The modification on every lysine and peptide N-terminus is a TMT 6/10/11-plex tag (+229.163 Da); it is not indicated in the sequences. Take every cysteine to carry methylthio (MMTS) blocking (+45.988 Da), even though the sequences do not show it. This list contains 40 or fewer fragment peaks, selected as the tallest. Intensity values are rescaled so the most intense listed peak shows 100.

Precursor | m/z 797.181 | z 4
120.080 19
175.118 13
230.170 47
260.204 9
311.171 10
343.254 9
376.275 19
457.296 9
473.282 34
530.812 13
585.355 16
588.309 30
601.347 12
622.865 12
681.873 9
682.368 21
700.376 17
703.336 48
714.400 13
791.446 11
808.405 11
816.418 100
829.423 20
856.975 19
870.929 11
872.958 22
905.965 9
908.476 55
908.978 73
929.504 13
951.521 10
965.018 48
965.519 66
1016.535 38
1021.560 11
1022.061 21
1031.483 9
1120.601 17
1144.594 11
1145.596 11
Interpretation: LNQEDSDNEKIALLQSLLDDANLR
Match probability: 99%
Backbone bonds with an ion: 17 of 23
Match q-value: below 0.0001
Protein match: Protein Hook homolog 3 (Hook3, Q8BUK6)
Protein positions: 479-502
Order not shown by the fragments: S6-D7, N8-I11, A21-L23
Explained peaks:
y1 175.118
tag ion 230.170
b1 343.254
b2 457.296
y4 473.282
b3 585.355
y5 588.309
internal-NEK 601.347
y6 703.336
b4 714.400
y7 816.418
b5 829.423
b11++ 872.958
b12++ 908.476
b12++ M+1 908.978
y8 929.504
b13++ 965.018
b13++ M+1 965.519
y9 1016.535
b14++ 1021.560
b14++ M+1 1022.061
b7 1031.483
b16-NH3++ 1120.601
y10 1144.594
y10 M+1 1145.596

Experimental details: The sample material stems from Mus musculus. Recorded for this sample: strain: C57BL/6J; material: quadriceps muscle; extract: TiO2 phosphopeptide enrichment (acetyl-lysine flow-through); sex: female; mixed groups: young, aged, aged + Corylin, pooled reference. Proteins were proteolysed with trypsin. Mass spectrometer used: Orbitrap Fusion Lumos.